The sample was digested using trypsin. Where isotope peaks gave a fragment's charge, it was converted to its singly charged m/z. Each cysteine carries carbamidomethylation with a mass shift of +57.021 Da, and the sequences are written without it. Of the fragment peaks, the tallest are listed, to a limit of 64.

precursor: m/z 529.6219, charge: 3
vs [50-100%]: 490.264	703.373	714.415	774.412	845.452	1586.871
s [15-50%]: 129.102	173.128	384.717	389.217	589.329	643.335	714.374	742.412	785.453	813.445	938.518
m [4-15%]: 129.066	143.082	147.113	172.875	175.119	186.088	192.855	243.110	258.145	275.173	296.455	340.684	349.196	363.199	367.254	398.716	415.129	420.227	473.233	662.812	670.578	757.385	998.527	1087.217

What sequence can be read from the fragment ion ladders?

Taking the precursor at m/z 529.6219 with its charge of 3+, we get a neutral mass of 1585.844 Da.

The y series is read from the C-terminus and starts from water plus a proton (19.018):
y1 147.113: +128.095 = K
y2 275.173: +128.060 = Q
y3 389.217: +114.044 = N
y4 490.264: +101.047 = T
y5 589.329: +99.065 = V
y6 703.373: +114.044 = N
y7 774.412: +71.039 = A
y8 845.452: +71.040 = A
Gap between the last y ion and the whole peptide (MH+): 741.40 = an unassigned stretch

Stepping through the b ions from the N-terminus, beginning from a proton (1.007):
b? 643.335: +642.328 = an unassigned stretch
b? 742.412: +99.077 = V
b? 813.445: +71.033 = A
b? 998.527: +185.082 = a mass that would fit A + N, or G + Q

So far the sequence reads <642.328>VAANVTNQK, with masses in place of the unread parts.

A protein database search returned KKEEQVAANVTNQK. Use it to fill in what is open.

KKEEQ weighs 642.334, for the gap of 642.328.
Peptide mass: 1585.842 Da (calculated).

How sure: 99%
Fragment ions: b2^2 (129.102) | int(AA) (143.082) | y1 (147.113) | int(AN) (186.088) | int(NQ) (243.110) | b4^2 (258.145) | y2 (275.173) | b6-NH3^2 (363.199) | y3 (389.217) | b7-NH3^2 (398.716) | y4-NH3 (473.233) | y4 (490.264) | y5 (589.329) | b5 (643.335) | y6 (703.373) | a6 (714.415) | b6 (742.412) | y7-NH3 (757.385) | y7 (774.412) | a7 (785.453) | b7 (813.445) | y8 (845.452) | b9 (998.527)